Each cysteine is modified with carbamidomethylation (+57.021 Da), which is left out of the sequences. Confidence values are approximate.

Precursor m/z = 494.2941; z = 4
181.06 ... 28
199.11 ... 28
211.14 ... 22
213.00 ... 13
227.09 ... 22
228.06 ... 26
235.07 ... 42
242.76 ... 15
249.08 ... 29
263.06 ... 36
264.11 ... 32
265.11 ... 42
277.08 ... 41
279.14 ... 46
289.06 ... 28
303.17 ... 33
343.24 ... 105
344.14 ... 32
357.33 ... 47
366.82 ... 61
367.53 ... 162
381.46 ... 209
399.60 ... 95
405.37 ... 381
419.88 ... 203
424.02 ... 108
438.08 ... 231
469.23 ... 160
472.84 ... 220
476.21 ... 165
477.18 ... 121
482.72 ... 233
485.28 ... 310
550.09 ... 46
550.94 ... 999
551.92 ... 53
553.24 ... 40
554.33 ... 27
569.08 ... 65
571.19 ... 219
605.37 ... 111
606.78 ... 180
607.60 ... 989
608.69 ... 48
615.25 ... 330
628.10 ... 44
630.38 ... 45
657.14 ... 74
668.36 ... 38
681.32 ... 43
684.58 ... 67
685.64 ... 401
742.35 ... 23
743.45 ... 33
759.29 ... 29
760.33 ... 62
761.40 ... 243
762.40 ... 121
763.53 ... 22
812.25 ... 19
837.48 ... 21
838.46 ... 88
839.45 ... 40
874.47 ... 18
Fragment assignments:
- b3-H2O, 343.24
- y9³⁺, 367.53
- b7²⁺, 381.46
- y10³⁺, 405.37
- y7²⁺, 419.88
- b8²⁺, 438.08
- y8²⁺, 469.23
- y9²⁺, 550.94
- y15³⁺, 571.19
- b5, 605.37
- y10²⁺, 607.60
- y16³⁺, 615.25
- y12²⁺, 685.64
- b7-H2O, 743.45
- b7, 761.40
- b7 M+1, 762.40
- y7, 838.46
- y7 M+1, 839.45
- b8, 874.47
Leading candidate: MK[Label:2H(4)]PLMGVIYVPLTDK[Label:2H(4)]EK[Label:2H(4)] - 0.99
Monoisotopic mass: 1973.1483 Da | Explained intensity: 64% | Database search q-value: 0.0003 | Protein match: Protein-L-isoaspartate(D-aspartate) O-methyltransferase (PCMT1, P22061) | Species: Homo sapiens | Precursor neutral mass: 1973.147 Da | Stretches of unproven order: P3-M5, G6-V7, P11-K17

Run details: The origin of the sample is Homo sapiens. Sample conditions: strain: Flp-In T-REx 293; material: cells; time: 3 h induction. For digestion, trypsin was used. Mass spectrometer: LTQ Orbitrap Elite. The fragment scans are low resolution (about ±0.5 m/z).